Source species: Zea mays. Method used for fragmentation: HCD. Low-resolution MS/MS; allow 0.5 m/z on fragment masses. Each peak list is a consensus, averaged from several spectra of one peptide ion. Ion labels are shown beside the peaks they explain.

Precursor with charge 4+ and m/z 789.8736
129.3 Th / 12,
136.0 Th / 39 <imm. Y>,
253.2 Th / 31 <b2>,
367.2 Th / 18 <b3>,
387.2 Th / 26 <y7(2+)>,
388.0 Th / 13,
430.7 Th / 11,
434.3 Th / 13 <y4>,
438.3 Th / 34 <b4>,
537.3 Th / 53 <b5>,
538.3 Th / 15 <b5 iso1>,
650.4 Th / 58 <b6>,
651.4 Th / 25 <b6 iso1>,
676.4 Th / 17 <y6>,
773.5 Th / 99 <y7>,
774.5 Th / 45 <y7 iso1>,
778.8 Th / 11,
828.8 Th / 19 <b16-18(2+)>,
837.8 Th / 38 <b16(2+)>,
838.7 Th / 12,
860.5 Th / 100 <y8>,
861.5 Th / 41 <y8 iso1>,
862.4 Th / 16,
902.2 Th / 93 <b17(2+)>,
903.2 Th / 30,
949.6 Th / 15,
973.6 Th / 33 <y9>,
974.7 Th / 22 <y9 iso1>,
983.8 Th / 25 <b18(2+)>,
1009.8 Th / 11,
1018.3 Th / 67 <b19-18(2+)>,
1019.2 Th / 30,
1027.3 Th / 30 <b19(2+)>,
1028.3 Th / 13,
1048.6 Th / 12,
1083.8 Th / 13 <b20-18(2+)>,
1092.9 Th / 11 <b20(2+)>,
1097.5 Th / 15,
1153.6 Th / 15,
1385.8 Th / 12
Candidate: DHNAVLPTASIGHC(cam)TVEYSMLSPNQSAEK (near certain, 99%)
Molecular formula: C133H210N38O47S2 | Monoisotopic mass: 3155.4652 Da | Share of listed intensity explained: 81% | Bonds covered: 14 of 28 | Order taken from the database: D1-H2, P7-V16, N24-Q25, S26-K29